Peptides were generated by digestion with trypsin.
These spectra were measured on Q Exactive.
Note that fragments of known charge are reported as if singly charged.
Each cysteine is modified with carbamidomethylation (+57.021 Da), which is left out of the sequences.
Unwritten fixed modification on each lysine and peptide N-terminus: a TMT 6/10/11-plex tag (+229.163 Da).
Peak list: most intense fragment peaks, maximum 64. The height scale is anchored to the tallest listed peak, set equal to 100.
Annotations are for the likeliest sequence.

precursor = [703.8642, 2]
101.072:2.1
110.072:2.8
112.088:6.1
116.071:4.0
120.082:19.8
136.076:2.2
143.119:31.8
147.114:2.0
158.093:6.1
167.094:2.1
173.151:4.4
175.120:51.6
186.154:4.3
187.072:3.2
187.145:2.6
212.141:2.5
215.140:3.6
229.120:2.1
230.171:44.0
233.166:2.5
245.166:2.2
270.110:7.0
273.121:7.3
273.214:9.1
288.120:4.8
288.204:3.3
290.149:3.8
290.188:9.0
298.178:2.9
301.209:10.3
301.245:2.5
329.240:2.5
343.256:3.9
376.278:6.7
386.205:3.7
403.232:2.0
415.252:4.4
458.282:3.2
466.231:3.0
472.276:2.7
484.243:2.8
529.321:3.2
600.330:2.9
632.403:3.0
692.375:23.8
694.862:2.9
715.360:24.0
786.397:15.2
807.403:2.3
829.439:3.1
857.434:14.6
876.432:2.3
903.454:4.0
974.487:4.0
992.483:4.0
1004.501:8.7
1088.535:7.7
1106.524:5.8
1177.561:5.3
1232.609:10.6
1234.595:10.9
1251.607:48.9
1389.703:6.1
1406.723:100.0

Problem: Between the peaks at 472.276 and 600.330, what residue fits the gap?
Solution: The separation is 128.054, consistent with glutamine (Q) at residue mass 128.059.

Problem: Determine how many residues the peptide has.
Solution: 11 amino acid residues.

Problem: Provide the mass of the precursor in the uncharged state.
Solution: Using (m/z − 1.00728) × 2, the mass is 1405.714 Da.

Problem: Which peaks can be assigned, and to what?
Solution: y1 = 175.120; y2 = 290.149; y3 = 403.232; y6 = 692.375; y7 = 807.403; y9 = 992.483; y10 = 1106.524; b1 = 301.209; b2 = 415.252; b3 = 472.276; b4 = 600.330; b5 = 715.360; b6 = 786.397; b7 = 857.434; b8 = 1004.501; b10 = 1232.609; y1-NH3 = 158.093; y2-NH3 = 273.121; y3-NH3 = 386.205; a1 = 273.214; a7 = 829.439; precursor-H2O^2 = 694.862; precursor = 1406.723; immonium Q = 101.072; immonium R-NH3 = 112.088; immonium F = 120.082; whole tag = 230.171

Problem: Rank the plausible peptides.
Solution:
1. ANGQDAAFIDR (confidence 99%)

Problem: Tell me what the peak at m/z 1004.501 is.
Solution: The peak at m/z 1004.501 is the ion b8, which here means the first 8 residues (ANGQDAAF), charge 1+.

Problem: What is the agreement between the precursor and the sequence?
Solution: Taking 703.8649 as the calculated m/z, the error equals -1.0 ppm.